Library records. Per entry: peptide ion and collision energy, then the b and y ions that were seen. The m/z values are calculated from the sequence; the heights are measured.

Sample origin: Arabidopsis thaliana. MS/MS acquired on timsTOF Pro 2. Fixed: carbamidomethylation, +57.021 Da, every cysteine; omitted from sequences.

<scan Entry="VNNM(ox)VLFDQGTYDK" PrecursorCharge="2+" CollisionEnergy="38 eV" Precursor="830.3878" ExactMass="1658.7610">
<m_z>1332.61 1185.58 1086.51 973.43 834.42 826.36 711.33 687.35 583.27 526.25 475.20</m_z>
<rel>67 100 70 74 81 14 66 58 72 87 69</rel>
<annotation>"y11" "y10" "y9" "y8" "b7" "y7" "y6" "b6" "y5" "y4" "b4"</annotation>
</scan>

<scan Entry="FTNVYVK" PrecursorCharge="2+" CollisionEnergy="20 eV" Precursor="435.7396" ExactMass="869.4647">
<m_z>723.40 622.36 508.31 462.23 363.17</m_z>
<rel>100 88 51 81 59</rel>
<annotation>"y6" "y5" "y4" "b4" "b3"</annotation>
</scan>

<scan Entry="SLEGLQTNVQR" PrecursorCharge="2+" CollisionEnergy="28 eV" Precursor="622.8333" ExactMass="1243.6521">
<m_z>1044.54 915.50 858.48 745.40 617.34 500.27 387.19 303.18</m_z>
<rel>60 39 59 100 64 40 86 76</rel>
<annotation>"y9" "y8" "y7" "y6" "y5" "b5" "b4" "y2"</annotation>
</scan>

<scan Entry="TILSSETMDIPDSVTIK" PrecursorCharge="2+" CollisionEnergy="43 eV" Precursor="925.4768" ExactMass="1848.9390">
<m_z>1522.73 1435.70 1348.67 1219.62 1118.58 987.54 978.44 872.51 759.42 732.38 662.37 631.33 415.26 361.24 328.22</m_z>
<rel>39 40 22 31 41 60 58 38 78 35 40 36 58 100 44</rel>
<annotation>"y14" "y13" "y12" "y11" "y10" "y9" "b9" "y8" "y7" "b7" "y6" "b6" "b4" "y3" "b3"</annotation>
</scan>

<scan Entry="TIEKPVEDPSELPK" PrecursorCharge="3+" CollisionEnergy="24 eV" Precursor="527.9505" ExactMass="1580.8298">
<m_z>1110.57 914.45 912.47 797.44 785.40 740.90 684.36 670.38 619.83 573.32 555.79 472.28 399.22 335.69</m_z>
<rel>26 31 29 20 16 100 49 28 38 32 49 34 10 61</rel>
<annotation>"y10" "y8" "b8" "b7" "y7" "y13^2+" "y12^2+" "y6" "y11^2+" "y5" "y10^2+" "b4" "b7^2+" "y6^2+"</annotation>
</scan>

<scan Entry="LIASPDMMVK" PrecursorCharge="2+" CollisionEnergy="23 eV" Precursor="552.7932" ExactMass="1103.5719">
<m_z>991.50 878.41 859.41 807.37 720.34 508.26 385.24</m_z>
<rel>79 52 23 53 100 17 90</rel>
<annotation>"y9" "y8" "b8" "y7" "y6" "y4" "b4"</annotation>
</scan>

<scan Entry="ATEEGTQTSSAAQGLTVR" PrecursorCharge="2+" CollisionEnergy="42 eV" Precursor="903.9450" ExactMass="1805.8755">
<m_z>1376.71 1218.64 1090.59 1063.45 989.54 902.51 818.35 744.44 717.30 673.40 589.25 545.34 488.32 488.20 431.18 375.24</m_z>
<rel>16 26 76 41 6 62 48 68 49 85 77 44 70 55 57 100</rel>
<annotation>"y14" "y12" "y11" "b11" "y10" "y9" "b8" "y7" "b7" "y6" "b6" "y5" "y4" "b5" "b4" "y3"</annotation>
</scan>

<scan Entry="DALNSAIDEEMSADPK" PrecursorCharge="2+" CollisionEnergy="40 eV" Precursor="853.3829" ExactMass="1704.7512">
<m_z>1406.61 1292.57 1276.54 1205.54 1134.50 1021.41 906.39 777.34 685.35 648.30 572.27 517.26 501.23 430.23 414.20 300.16</m_z>
<rel>60 42 32 34 31 41 74 36 51 59 91 70 100 69 66 59</rel>
<annotation>"y13" "y12" "b12" "y11" "y10" "y9" "y8" "y7" "b7" "y6" "b6" "y5" "b5" "y4" "b4" "b3"</annotation>
</scan>

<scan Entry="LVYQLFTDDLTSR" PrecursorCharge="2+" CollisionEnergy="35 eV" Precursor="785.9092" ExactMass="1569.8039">
<m_z>1358.66 1208.62 1195.60 1067.54 954.45 865.48 807.38 764.43 617.37 591.31 504.28 476.28 363.20</m_z>
<rel>28 53 19 55 51 10 87 49 36 30 100 54 68</rel>
<annotation>"y11" "b10" "y10" "y9" "y8" "b7" "y7" "b6" "b5" "y5" "b4" "y4" "y3"</annotation>
</scan>